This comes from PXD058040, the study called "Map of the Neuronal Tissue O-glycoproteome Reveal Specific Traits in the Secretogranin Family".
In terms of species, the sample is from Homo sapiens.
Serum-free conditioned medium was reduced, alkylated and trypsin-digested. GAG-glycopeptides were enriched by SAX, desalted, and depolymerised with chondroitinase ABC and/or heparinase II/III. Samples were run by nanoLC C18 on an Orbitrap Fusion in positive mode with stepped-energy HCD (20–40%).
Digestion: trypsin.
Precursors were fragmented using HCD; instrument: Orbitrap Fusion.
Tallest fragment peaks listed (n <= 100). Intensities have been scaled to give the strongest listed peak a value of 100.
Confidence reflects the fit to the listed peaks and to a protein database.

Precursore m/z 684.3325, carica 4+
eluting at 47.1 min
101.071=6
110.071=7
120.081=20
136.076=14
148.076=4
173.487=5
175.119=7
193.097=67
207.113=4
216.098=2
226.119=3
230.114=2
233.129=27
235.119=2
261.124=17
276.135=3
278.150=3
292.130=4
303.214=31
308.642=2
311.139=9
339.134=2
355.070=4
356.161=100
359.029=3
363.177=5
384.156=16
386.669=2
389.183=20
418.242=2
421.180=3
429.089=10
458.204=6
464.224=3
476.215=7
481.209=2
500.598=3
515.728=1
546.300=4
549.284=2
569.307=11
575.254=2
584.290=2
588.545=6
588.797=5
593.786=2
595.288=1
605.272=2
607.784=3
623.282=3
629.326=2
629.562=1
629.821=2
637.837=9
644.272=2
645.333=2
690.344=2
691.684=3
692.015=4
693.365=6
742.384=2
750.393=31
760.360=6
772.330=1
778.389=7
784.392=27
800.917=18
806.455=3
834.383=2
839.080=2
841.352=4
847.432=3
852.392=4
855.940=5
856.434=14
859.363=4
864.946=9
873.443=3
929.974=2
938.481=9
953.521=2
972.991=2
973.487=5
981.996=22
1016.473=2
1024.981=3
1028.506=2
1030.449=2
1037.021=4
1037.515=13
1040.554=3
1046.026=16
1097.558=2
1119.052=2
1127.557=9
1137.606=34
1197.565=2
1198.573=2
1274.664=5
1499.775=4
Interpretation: [Carbamidomethyl]-YYPYQSFQTPQHPSFLFQDKR - 70%
Peak identities:
175.119 → y(1)
303.214 → y(2)
418.242 → y(3)
546.300 → y(4)
693.365 → y(5)
806.455 → y(6)
953.521 → y(7)
1040.554 → y(8)
1137.606 → y(9)
569.307 → y(9)²⁺
1274.664 → y(10)
637.837 → y(10)²⁺
1499.775 → y(12)
750.393 → y(12)²⁺
500.598 → y(12)³⁺
800.917 → y(13)²⁺
864.946 → y(14)²⁺
938.481 → y(15)²⁺
981.996 → y(16)²⁺
1046.026 → y(17)²⁺
1127.557 → y(18)²⁺
784.392 → y(19)³⁺
588.545 → y(19)⁴⁺
384.156 → b(2)
481.209 → b(3)
644.272 → b(4)
772.330 → b(5)
859.363 → b(6)
629.326 → y(10)-NH3²⁺
855.940 → y(14)-H2O²⁺
856.434 → y(14)-NH3²⁺
929.974 → y(15)-NH3²⁺
972.991 → y(16)-H2O²⁺
973.487 → y(16)-NH3²⁺
1037.021 → y(17)-H2O²⁺
1037.515 → y(17)-NH3²⁺
1119.052 → y(18)-NH3²⁺
841.352 → b(6)-H2O
193.097 → a(1)
356.161 → a(2)
216.098 → internal-QS
226.119 → internal-PQ
230.114 → internal-QT
233.129 → internal-YP-CO
235.119 → internal-HP
261.124 → internal-YP
276.135 → internal-FQ
292.130 → internal-YQ
363.177 → internal-PQH
389.183 → internal-PYQ
464.224 → internal-TPQH
476.215 → internal-PYQS
623.282 → internal-PYQSF
101.071 → imm(Q)
110.071 → imm(H)
120.081 → imm(F)
136.076 → imm(Y)
588.797 → y(19)⁴⁺ M+1